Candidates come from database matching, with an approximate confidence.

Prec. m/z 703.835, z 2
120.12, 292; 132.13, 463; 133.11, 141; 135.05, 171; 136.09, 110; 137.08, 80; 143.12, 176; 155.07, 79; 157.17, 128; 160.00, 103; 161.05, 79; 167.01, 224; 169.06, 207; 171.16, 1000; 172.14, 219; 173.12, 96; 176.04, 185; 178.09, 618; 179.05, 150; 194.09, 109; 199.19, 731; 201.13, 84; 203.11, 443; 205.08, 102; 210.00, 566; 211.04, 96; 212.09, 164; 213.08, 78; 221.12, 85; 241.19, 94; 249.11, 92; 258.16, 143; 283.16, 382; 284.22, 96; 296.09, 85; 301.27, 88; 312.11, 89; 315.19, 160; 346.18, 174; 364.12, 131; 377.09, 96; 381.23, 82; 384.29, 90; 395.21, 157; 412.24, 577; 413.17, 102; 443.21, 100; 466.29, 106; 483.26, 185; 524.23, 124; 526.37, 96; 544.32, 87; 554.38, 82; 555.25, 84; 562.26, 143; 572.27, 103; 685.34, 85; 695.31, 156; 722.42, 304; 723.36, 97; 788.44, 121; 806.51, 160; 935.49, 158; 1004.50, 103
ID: VVFTDC[Carbamidomethyl]PGQEAAL (confidence 0.99)
Modifications: carbamidomethylation on C6; Monoisotopic mass: 1405.6548 Da; Share of listed intensity explained: 33%; Bonds covered: 7 of 12; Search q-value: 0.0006; Precursor neutral mass: 1405.655 Da; Specificity: one end was not made by the enzyme; Order not shown by the fragments: T4-D5, P7-Q9, E10-A11
Matched peaks: a2 (171.16) | b2 (199.19) | y1 (132.13) | y2 (203.11) | b6 (722.42) | imm(F) (120.12) | b3 (346.18) | b5 (562.26) | b9 (1004.50) | b6+i (723.36) | b5-18 (544.32) | y7 (685.34)

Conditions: Protease: trypsin. Fragmentation: HCD. The fragment scans are low resolution (about ±0.5 m/z).